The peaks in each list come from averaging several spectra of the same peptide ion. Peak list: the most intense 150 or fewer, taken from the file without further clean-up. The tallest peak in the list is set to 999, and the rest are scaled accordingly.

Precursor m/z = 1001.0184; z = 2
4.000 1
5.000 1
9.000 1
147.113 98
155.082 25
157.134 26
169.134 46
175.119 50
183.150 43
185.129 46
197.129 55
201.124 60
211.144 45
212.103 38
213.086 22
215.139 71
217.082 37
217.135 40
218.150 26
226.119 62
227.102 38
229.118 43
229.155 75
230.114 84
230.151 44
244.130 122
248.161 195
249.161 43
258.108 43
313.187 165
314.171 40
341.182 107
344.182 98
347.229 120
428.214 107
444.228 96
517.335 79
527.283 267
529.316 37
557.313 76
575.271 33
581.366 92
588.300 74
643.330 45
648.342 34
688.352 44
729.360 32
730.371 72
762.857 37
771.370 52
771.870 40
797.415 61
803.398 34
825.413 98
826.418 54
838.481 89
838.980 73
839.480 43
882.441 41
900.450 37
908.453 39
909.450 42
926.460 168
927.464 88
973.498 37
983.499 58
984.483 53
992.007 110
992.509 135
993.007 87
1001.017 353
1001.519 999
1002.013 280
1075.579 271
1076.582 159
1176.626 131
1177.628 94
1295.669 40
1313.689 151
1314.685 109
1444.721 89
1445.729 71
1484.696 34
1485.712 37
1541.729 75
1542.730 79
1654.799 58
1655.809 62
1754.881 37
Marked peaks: y_1 147.113; y_2 248.161; y_3 347.229; y_5 517.335; y_10 1075.579; y_11 1176.626; y_12 1313.689; y_13 1444.721; b_2 185.129; b_3 313.187; b_4 444.228; b_5 557.313; b_6 688.352; b_7 825.413; b_8 926.460; b_13 1484.696; b_14 1541.729; b_14 2+ 771.370; b_15 1654.799; y_2-H2O 230.151; y_12-H2O 1295.669; y_12-H2O 2+ 648.342; y_16-NH3 2+ 900.450; b_8-H2O 908.453; b_14-NH3 2+ 762.857; a_2 157.134; a_5 529.316; a_7 797.415; precursor-H2O 2+ 992.007; precursor 2+ 1001.017; VT internal 201.124; AEG internal 258.108; y_2 isotope 249.161; b_14 2+ isotope 771.870; b_7 isotope 826.418; b_8-H2O isotope 909.450; b_8 isotope 927.464; precursor-H2O 2+ isotope 992.509; precursor-H2O 2+ 2nd isotope 993.007; y_10 isotope 1076.582; y_11 isotope 1177.628; y_12 isotope 1314.685; y_13 isotope 1445.729; b_13 isotope 1485.712; b_14 isotope 1542.730; b_15 isotope 1655.809
Candidates, best first:
1. LAQMLMHTPFNAEGIVTK | 99%
Calculated mass: 2000.0223 Da
Bond coverage: 12 of 17
From protein: Putative membrane protein IgaA homolog (yrfF, P45800)
Taxon: Escherichia coli

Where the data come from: The specimen is from Escherichia coli. Fragmentation by HCD.